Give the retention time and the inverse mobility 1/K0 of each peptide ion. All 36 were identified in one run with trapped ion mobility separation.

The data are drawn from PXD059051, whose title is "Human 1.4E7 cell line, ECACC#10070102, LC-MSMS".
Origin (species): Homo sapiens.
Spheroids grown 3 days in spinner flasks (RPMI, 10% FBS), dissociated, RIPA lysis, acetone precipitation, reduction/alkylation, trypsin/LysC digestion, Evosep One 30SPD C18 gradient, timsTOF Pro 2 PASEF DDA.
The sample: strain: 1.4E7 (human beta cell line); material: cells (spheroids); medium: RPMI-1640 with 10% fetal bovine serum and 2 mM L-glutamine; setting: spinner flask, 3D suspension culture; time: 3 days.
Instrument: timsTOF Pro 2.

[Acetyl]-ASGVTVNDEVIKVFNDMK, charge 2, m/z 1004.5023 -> 1/K0 1.174, RT 42.1 min
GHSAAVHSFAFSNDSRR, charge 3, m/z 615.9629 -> 1/K0 0.869, RT 11.5 min
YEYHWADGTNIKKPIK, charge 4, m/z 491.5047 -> 1/K0 0.786, RT 17.9 min
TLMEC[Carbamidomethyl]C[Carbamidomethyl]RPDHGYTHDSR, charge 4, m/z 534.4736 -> 1/K0 0.785, RT 9.4 min
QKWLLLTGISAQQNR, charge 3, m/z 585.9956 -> 1/K0 0.879, RT 33.3 min
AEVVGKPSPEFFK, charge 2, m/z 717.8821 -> 1/K0 1.016, RT 22.3 min
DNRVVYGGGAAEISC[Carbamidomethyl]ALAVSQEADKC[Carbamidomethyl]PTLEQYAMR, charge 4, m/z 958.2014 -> 1/K0 1.137, RT 37.3 min
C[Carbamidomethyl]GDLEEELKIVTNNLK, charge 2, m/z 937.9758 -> 1/K0 1.194, RT 39.2 min
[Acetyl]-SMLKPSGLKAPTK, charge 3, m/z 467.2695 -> 1/K0 0.817, RT 19.9 min
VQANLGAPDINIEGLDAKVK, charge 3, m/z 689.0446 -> 1/K0 0.953, RT 32.5 min
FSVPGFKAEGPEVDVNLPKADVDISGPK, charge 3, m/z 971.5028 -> 1/K0 1.153, RT 34.6 min
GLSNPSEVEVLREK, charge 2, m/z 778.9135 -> 1/K0 1.072, RT 20.7 min
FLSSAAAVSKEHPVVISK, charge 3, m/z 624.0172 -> 1/K0 0.901, RT 19.6 min
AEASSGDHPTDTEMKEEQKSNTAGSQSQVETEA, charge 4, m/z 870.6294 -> 1/K0 0.922, RT 10.0 min
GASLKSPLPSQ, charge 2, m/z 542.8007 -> 1/K0 0.837, RT 17.5 min
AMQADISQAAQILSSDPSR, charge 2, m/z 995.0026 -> 1/K0 1.160, RT 34.7 min
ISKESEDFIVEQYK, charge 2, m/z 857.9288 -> 1/K0 1.065, RT 23.4 min
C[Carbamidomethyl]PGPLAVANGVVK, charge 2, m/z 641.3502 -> 1/K0 0.956, RT 26.6 min
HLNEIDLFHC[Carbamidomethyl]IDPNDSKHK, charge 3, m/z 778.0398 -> 1/K0 0.954, RT 27.4 min
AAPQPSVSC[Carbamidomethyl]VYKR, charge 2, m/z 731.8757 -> 1/K0 0.997, RT 13.7 min
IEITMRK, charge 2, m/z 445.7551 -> 1/K0 0.777, RT 12.5 min
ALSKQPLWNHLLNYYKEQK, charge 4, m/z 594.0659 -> 1/K0 0.856, RT 32.0 min
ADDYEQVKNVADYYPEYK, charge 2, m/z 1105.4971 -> 1/K0 1.218, RT 27.1 min
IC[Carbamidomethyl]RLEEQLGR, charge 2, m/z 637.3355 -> 1/K0 0.933, RT 15.3 min
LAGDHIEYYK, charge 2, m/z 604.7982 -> 1/K0 0.908, RT 14.1 min
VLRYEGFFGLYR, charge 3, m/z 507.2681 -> 1/K0 0.776, RT 35.5 min
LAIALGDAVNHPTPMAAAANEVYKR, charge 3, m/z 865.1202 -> 1/K0 1.125, RT 31.5 min
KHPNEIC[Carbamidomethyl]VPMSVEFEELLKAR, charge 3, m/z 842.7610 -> 1/K0 1.079, RT 37.4 min
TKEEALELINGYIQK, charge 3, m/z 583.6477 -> 1/K0 0.862, RT 33.7 min
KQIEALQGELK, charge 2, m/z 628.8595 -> 1/K0 0.924, RT 16.1 min
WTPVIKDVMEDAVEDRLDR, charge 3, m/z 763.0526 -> 1/K0 0.980, RT 37.2 min
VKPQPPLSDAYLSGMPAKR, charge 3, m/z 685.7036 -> 1/K0 0.939, RT 23.9 min
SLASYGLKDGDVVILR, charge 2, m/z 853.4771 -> 1/K0 1.140, RT 31.7 min
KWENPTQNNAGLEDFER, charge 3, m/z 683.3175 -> 1/K0 0.841, RT 24.6 min
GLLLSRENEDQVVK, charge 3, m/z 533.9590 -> 1/K0 0.784, RT 20.2 min
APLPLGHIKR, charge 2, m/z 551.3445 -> 1/K0 0.873, RT 14.1 min